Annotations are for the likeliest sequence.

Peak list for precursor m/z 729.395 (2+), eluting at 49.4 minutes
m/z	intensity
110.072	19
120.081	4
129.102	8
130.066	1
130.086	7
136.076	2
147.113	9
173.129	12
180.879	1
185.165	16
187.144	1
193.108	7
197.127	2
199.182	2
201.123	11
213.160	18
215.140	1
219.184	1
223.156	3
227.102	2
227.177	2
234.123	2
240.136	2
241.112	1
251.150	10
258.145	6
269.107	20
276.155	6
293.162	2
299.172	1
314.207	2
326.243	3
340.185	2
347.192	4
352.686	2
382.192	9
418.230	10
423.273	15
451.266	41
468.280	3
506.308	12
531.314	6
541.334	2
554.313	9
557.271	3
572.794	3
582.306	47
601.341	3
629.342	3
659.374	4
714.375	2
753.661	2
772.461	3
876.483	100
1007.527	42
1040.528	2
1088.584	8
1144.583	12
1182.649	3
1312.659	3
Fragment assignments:
imm(H): 110.072
imm(F): 120.081
y1-H2O: 129.102
y1-NH3: 130.086
y1: 147.113
a2: 173.129
int TI-CO: 187.144
int TI-H2O: 197.127
int LL-CO: 199.182
b2: 201.123
int TI: 215.140
int LH-CO: 223.156
int LL: 227.177
int HM-CO: 241.112
int LH: 251.150
y2-H2O: 258.145
int HM: 269.107
y2: 276.155
b3: 314.207
b6^2: 340.185
y3: 347.192
int LHM: 382.192
y4: 418.230
a4: 423.273
b4: 451.266
y5: 531.314
a5: 554.313
y10^2: 572.794
b5: 582.306
y11^2: 629.342
y8: 876.483
y9: 1007.527
y10: 1144.583
Potential peptides:
  SLLHMPFTIAAEK 0.99
Mods: none | Theoretical neutral mass: 1456.7748 Da | Protein match: Antigen peptide transporter 2 (TAP2, Q03519) | Protein's organism: Homo sapiens

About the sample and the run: Taxonomy: Homo sapiens. The fragments were produced by HCD.